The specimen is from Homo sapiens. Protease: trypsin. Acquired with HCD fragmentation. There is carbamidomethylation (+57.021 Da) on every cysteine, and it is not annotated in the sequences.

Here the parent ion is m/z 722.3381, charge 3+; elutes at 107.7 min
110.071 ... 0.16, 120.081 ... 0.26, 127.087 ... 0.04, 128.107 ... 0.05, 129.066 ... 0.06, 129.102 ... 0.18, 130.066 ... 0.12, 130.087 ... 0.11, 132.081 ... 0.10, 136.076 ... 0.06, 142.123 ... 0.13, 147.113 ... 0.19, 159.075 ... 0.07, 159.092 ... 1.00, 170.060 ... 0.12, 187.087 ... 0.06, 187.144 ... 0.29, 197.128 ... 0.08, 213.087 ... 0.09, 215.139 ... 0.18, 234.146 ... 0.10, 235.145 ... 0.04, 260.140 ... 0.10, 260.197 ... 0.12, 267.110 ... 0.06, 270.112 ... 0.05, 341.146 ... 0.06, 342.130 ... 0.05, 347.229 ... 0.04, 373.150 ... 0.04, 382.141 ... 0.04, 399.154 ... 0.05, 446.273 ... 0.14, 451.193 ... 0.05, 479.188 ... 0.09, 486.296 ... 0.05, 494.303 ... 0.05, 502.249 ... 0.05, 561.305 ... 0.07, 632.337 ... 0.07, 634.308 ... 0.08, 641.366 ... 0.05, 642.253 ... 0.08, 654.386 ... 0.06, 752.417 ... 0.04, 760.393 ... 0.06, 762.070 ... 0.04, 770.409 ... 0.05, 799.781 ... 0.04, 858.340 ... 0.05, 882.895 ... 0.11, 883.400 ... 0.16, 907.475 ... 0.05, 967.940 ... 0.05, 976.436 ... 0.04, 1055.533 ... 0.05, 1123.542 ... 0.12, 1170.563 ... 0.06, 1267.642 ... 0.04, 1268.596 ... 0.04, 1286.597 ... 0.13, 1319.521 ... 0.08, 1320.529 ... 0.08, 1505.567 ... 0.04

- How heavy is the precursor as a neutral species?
  M = (m/z − 1.00728) × 3 = 2163.992 Da.

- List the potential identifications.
  ITWPDEHYSEFQADWLK
Confidence: high

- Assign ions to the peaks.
  147.113 is y1 +K; 260.197 is y2 +L; 446.273 is y3 +W; 561.305 is y4 +D; 632.337 is y5 +A; 760.393 is y6 +Q; 907.475 is y7 +F; 1123.542 is y9 +SE; 1286.597 is y10 +Y; 882.895 is y14++; 215.139 is b2 +IT; 129.102 is y1-H2O; 130.087 is y1-NH3; 1268.596 is y10-H2O; 197.128 is b2-H2O; 187.144 is a2; 213.087 is internal-PD; 267.110 is internal-EH; 342.130 is internal-PDE; 373.150 is internal-ADW; 479.188 is internal-PDEH; 642.253 is internal-PDEHY; 110.071 is immonium H; 120.081 is immonium F; 136.076 is immonium Y; 159.092 is immonium W; 883.400 is y14++ isotope

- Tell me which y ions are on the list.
  y1, y2, y3, y4, y5, y6, y7, y9, y10 and y14.